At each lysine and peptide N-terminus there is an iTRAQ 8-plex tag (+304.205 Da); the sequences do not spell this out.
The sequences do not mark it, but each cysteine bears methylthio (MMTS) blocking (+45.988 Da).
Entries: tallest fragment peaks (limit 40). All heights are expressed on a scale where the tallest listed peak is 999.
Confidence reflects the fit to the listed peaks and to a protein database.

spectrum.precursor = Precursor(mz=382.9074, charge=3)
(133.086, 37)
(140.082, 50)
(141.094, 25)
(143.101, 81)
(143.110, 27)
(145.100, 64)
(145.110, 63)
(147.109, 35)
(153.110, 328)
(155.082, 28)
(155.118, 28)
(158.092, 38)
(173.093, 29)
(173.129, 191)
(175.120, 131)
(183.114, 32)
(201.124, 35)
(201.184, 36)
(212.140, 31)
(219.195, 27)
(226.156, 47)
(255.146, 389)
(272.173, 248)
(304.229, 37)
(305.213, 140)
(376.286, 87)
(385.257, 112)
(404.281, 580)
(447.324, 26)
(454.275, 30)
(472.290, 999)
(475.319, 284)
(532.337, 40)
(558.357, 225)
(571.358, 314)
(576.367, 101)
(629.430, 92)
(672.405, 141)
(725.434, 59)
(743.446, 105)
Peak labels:
y1: 175.120
y2: 272.173
y3: 385.257
y4: 472.290
y5: 571.358
y6: 672.405
y7: 743.446
b1: 404.281
b2: 475.319
b3: 576.367
y1-NH3: 158.092
y2-NH3: 255.146
y4-H2O: 454.275
y7-H2O: 725.434
b3-H2O: 558.357
a1: 376.286
a2: 447.324
AT-CO internal: 145.100
AT-H2O internal: 155.082
AT internal: 173.093
TV-CO internal: 173.129
TV-H2O internal: 183.114
TV internal: 201.124
tag ion: 305.213
Shortlist: {"VATVSLPR": "98%"}
Mods: only the fixed ones
Error: -6.2 ppm
Matched intensity: 82%
Bond coverage: 7 of 7
Organism: Sus scrofa
Observed mass: 1145.700 Da

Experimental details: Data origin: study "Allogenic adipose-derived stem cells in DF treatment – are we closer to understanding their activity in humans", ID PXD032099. The sample was prepared from Homo sapiens. Recorded for this sample: material: wound scraping; clinical group: neuropathic diabetic foot ulcer. The digesting enzyme was trypsin. Instrument of acquisition: Q Exactive. Fragment peaks have been charge-reduced to 1+ wherever their charge could be determined.